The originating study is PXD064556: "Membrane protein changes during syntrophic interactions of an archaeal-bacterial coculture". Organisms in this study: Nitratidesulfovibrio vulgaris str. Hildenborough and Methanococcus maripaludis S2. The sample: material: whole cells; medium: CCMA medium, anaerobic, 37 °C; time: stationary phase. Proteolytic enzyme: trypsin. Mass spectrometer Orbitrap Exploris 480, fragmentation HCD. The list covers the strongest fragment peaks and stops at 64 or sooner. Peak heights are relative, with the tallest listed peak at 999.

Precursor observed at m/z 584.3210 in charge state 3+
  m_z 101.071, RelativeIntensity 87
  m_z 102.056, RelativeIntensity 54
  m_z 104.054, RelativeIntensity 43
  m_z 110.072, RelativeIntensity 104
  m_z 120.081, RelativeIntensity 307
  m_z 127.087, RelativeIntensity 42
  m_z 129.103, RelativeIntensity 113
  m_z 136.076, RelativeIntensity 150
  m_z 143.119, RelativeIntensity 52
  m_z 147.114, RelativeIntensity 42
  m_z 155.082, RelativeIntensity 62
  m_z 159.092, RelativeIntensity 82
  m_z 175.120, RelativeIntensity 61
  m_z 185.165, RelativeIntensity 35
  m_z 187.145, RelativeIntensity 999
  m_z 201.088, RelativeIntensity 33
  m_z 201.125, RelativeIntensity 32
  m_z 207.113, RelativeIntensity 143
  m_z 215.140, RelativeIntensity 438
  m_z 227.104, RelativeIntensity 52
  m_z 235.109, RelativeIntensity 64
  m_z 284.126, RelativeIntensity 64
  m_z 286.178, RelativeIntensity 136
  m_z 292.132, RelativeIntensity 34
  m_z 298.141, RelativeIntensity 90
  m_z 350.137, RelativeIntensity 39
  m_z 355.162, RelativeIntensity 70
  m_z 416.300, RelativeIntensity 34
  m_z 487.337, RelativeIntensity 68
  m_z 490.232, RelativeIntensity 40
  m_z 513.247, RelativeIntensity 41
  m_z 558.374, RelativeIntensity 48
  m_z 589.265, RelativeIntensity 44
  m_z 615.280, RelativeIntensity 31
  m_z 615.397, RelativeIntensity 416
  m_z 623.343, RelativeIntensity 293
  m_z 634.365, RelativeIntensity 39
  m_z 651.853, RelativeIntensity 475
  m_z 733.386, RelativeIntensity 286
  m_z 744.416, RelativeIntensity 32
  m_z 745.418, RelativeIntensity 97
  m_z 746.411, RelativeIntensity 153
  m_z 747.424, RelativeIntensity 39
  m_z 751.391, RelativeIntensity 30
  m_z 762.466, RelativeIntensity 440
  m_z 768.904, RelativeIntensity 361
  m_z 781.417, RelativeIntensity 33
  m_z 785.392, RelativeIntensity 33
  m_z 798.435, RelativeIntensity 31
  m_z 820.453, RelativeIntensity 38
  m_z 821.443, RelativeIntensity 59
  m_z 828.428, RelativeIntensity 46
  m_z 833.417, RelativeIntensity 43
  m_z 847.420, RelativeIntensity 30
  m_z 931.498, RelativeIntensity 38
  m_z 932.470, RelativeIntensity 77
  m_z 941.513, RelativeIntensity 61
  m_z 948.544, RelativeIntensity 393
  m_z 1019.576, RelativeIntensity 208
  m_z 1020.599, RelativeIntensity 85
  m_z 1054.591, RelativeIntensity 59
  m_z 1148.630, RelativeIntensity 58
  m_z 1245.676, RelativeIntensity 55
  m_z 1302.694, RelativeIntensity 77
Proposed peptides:
1. TLAYGPEAWFGAALRK, 0.99
Mods: none | Chemical formula: C83H123N21O21 | Theoretical neutral mass: 1749.9202 Da | Error: +11.9 ppm | Explained intensity: 80% | Bond coverage: 13 of 15 | Stretches of unproven order: T1-L2, L14-R15
Matched peaks:
  m_z 101.071, RelativeIntensity 87, label none
  m_z 102.056, RelativeIntensity 54, label immonium E
  m_z 104.054, RelativeIntensity 43, label none
  m_z 110.072, RelativeIntensity 104, label none
  m_z 120.081, RelativeIntensity 307, label immonium F
  m_z 127.087, RelativeIntensity 42, label int(GP-CO)
  m_z 129.103, RelativeIntensity 113, label y1-H2O
  m_z 136.076, RelativeIntensity 150, label immonium Y
  m_z 143.119, RelativeIntensity 52, label none
  m_z 147.114, RelativeIntensity 42, label y1
  m_z 155.082, RelativeIntensity 62, label int(GP)
  m_z 159.092, RelativeIntensity 82, label immonium W
  m_z 175.120, RelativeIntensity 61, label none
  m_z 185.165, RelativeIntensity 35, label none
  m_z 187.145, RelativeIntensity 999, label a2
  m_z 201.088, RelativeIntensity 33, label int(EA)
  m_z 201.125, RelativeIntensity 32, label none
  m_z 207.113, RelativeIntensity 143, label int(AY-CO)
  m_z 215.140, RelativeIntensity 438, label b2
  m_z 227.104, RelativeIntensity 52, label int(PE)
  m_z 235.109, RelativeIntensity 64, label int(AY)
  m_z 284.126, RelativeIntensity 64, label int(GPE)
  m_z 286.178, RelativeIntensity 136, label b3
  m_z 292.132, RelativeIntensity 34, label int(AYG)
  m_z 298.141, RelativeIntensity 90, label int(PEA)
  m_z 350.137, RelativeIntensity 39, label none
  m_z 355.162, RelativeIntensity 70, label int(GPEA)
  m_z 416.300, RelativeIntensity 34, label y3
  m_z 487.337, RelativeIntensity 68, label y4
  m_z 490.232, RelativeIntensity 40, label none
  m_z 513.247, RelativeIntensity 41, label none
  m_z 558.374, RelativeIntensity 48, label y5
  m_z 589.265, RelativeIntensity 44, label none
  m_z 615.280, RelativeIntensity 31, label none
  m_z 615.397, RelativeIntensity 416, label y6
  m_z 623.343, RelativeIntensity 293, label y11++
  m_z 634.365, RelativeIntensity 39, label none
  m_z 651.853, RelativeIntensity 475, label y12++
  m_z 733.386, RelativeIntensity 286, label y13++
  m_z 744.416, RelativeIntensity 32, label none
  m_z 745.418, RelativeIntensity 97, label none
  m_z 746.411, RelativeIntensity 153, label none
  m_z 747.424, RelativeIntensity 39, label none
  m_z 751.391, RelativeIntensity 30, label none
  m_z 762.466, RelativeIntensity 440, label y7
  m_z 768.904, RelativeIntensity 361, label y14++
  m_z 781.417, RelativeIntensity 33, label none
  m_z 785.392, RelativeIntensity 33, label b8-H2O
  m_z 798.435, RelativeIntensity 31, label none
  m_z 820.453, RelativeIntensity 38, label none
  m_z 821.443, RelativeIntensity 59, label none
  m_z 828.428, RelativeIntensity 46, label none
  m_z 833.417, RelativeIntensity 43, label none
  m_z 847.420, RelativeIntensity 30, label none
  m_z 931.498, RelativeIntensity 38, label none
  m_z 932.470, RelativeIntensity 77, label none
  m_z 941.513, RelativeIntensity 61, label none
  m_z 948.544, RelativeIntensity 393, label y8
  m_z 1019.576, RelativeIntensity 208, label y9
  m_z 1020.599, RelativeIntensity 85, label none
  m_z 1054.591, RelativeIntensity 59, label none
  m_z 1148.630, RelativeIntensity 58, label y10
  m_z 1245.676, RelativeIntensity 55, label y11
  m_z 1302.694, RelativeIntensity 77, label y12